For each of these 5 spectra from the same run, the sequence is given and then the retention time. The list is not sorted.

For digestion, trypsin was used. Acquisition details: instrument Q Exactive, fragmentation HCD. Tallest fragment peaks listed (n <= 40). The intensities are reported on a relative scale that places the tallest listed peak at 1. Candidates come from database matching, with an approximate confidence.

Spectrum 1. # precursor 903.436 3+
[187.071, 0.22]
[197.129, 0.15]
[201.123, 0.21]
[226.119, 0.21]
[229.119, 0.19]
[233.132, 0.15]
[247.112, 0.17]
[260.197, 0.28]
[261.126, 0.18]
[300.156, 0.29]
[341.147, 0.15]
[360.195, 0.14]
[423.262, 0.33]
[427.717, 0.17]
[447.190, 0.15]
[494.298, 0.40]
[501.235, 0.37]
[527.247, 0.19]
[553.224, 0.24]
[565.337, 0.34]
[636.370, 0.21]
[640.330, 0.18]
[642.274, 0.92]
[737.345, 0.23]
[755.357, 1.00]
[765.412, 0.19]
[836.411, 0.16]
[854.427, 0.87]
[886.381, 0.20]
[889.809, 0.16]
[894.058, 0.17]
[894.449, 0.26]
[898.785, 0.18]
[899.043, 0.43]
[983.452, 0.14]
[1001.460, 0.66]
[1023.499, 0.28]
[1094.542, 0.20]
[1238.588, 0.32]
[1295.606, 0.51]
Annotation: y2 +IK at 260.197, y3 +Y at 423.262, y4 +A at 494.298, y5 +A at 565.337, y6 +A at 636.370, y7 +E at 765.412, y8 +E at 894.449, y9 +E at 1023.499, y10 +A at 1094.542, y12 +GS at 1238.588, y13 +G at 1295.606, b3 +DPQ at 341.147, b6 +TEA at 642.274, b7 +I at 755.357, b8 +V at 854.427, b9 +M[Oxidation] at 1001.460, b5-H2O at 553.224, b7-H2O at 737.345, b8-H2O at 836.411, b9-H2O at 983.452, internal GE at 187.071, internal PQ at 226.119, internal M[Oxidation]I-CO at 233.132, internal VM[Oxidation] at 247.112, internal M[Oxidation]I at 261.126, internal IGE at 300.156, internal IVM[Oxidation] at 360.195, internal M[Oxidation]IGE at 447.190, internal PQTEA at 527.247, internal PQTEAI at 640.330
Possible identities:
1. DPQTEAIVM[Oxidation]IGEIGGSAEEEAAAYIK	99%
Eluted at 122.6 min

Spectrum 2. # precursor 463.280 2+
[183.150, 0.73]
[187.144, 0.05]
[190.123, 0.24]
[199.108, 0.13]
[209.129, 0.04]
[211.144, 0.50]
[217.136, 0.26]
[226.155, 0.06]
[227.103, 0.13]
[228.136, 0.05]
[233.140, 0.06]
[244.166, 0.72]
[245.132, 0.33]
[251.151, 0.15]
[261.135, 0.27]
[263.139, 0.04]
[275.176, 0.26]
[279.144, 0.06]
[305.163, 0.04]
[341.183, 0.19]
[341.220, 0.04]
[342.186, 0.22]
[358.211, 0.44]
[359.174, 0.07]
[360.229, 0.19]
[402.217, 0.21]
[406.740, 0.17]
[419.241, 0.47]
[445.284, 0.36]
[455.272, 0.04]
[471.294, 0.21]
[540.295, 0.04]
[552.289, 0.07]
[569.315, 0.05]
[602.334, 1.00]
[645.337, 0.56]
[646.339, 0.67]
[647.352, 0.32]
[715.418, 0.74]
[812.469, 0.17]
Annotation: y2 +PK at 244.166, y3 +N at 358.211, y4 +I at 471.294, y5 +M at 602.334, y6 +L at 715.418, y7 +P at 812.469, y7^2 at 406.740, b2 +LP at 211.144, b4 +LM at 455.272, y2-H2O at 226.155, y3-NH3 at 341.183, a2 at 183.150, internal LM-CO at 217.136, internal IN at 228.136, internal LM at 245.132, internal PLM at 342.186, internal MIN at 359.174, internal PLMIN at 569.315
Possible identities:
1. LPLMINPK	99%
Eluted at 35.1 min

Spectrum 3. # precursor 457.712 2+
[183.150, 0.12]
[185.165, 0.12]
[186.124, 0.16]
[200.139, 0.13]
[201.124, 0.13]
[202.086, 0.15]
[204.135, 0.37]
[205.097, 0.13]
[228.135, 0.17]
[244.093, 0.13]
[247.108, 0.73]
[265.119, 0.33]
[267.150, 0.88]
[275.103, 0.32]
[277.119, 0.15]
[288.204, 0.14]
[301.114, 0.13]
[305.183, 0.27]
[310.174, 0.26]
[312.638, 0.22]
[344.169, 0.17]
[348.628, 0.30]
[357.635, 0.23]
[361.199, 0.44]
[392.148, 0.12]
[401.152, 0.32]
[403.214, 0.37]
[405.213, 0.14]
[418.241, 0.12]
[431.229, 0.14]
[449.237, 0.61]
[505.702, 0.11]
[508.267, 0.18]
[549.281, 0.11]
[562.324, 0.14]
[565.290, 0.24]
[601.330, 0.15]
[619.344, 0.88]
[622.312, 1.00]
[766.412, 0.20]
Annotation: y2 +WR at 361.199, y3 +F at 508.267, y4 +G at 565.290, y5 +G at 622.312, y2-NH3 at 344.169, b2-H2O at 275.103, a2 at 265.119
Possible identities:
1. EYGGFWR	99%
Eluted at 35.9 min

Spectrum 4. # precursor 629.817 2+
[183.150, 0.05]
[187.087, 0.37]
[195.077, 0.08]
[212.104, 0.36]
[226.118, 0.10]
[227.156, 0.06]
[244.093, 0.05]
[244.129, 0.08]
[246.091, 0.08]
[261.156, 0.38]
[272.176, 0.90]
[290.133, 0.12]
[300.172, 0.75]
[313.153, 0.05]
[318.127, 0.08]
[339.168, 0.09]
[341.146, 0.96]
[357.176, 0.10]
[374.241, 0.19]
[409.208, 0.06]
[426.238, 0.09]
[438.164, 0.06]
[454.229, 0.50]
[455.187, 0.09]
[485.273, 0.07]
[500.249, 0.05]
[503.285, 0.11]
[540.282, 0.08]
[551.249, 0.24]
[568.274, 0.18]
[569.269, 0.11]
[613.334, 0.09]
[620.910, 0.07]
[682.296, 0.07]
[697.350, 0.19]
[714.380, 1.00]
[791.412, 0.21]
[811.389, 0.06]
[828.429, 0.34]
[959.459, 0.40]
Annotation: y2 +NK at 261.156, y3 +L at 374.241, y4 +E at 503.285, y6 +PN at 714.380, y7 +N at 828.429, y8 +M at 959.459, b2 +IW at 300.172, y2-NH3 at 244.129, y4-H2O at 485.273, y6-NH3 at 697.350, a2 at 272.176, internal NP at 212.104, internal NE at 244.093, internal MN at 246.091, internal WM-CO at 290.133, internal WM at 318.127, internal NEL-H2O at 339.168, internal PNE at 341.146, internal NEL at 357.176, internal PNEL at 454.229, internal NPNE at 455.187, internal PNELN at 568.274
Possible identities:
1. IWMNPNELNK	99%
Eluted at 32.9 min

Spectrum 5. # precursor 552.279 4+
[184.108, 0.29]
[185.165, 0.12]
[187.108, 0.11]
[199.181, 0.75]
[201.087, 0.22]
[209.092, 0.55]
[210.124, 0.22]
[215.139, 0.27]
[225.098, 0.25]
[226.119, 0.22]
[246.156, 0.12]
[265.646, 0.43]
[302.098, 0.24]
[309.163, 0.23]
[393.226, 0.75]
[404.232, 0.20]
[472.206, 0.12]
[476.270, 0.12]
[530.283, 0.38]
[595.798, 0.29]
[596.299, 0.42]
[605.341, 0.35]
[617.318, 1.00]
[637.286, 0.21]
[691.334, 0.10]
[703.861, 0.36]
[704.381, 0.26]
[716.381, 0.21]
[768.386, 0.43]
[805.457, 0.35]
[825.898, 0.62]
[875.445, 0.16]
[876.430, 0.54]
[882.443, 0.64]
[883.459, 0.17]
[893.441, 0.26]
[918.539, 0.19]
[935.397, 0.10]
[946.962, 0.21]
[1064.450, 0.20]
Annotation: y2 +AR at 246.156, y3 +F at 393.226, y4 +H at 530.283, y4^2 at 265.646, y5 +S at 617.318, y5^2 at 309.163, y6 +V at 716.381, y11^2 at 703.861, y12^2 +E at 768.386, y13^2 +D at 825.898, y14^2 +L at 882.443, y15^2 +E at 946.962, b2-NH3 at 226.119, internal VS at 187.108, internal AE at 201.087, internal SH at 225.098
Possible identities:
1. NKAELDEYREELVSHFAR	99%
Eluted at 42.9 min